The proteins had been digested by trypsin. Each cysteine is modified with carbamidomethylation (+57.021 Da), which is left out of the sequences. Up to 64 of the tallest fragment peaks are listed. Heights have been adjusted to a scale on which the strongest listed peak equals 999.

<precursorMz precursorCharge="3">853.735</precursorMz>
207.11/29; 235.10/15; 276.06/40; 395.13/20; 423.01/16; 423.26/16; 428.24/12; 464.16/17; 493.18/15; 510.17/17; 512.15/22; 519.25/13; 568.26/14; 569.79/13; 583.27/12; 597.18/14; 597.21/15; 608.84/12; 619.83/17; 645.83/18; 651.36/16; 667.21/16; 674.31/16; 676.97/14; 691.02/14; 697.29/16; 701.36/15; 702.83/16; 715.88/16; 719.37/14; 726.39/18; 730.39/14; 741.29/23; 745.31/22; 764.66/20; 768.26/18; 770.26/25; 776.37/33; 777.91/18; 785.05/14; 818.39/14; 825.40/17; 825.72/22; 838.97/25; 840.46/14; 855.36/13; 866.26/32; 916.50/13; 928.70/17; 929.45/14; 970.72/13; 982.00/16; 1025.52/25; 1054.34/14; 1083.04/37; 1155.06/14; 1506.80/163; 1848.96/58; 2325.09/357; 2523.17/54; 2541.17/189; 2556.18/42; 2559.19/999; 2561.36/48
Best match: SFCDSNGDGIGDLNGITGKLDYLK
Reliability: 90%
Alternatives: none found
Mods: only the fixed ones
Formula: C109H171N29O40S
Bonds covered: 10 of 23
Residues whose order the peaks leave open: S1-F2, G9-I10, G11-K19, L20-D21, Y22-K24
Annotated peaks:
m/z 207.11: a2
m/z 395.13: b3
m/z 423.26: y3
m/z 510.17: b4
m/z 597.18: b5
m/z 651.36: y5
m/z 768.26: b7
m/z 838.97: y16++
m/z 866.26: b8-NH3
m/z 982.00: y19++
m/z 1025.52: y20++
m/z 1083.04: y21++
m/z 1506.80: y14
m/z 1848.96: y18
m/z 2325.09: y22
m/z 2559.19: precursor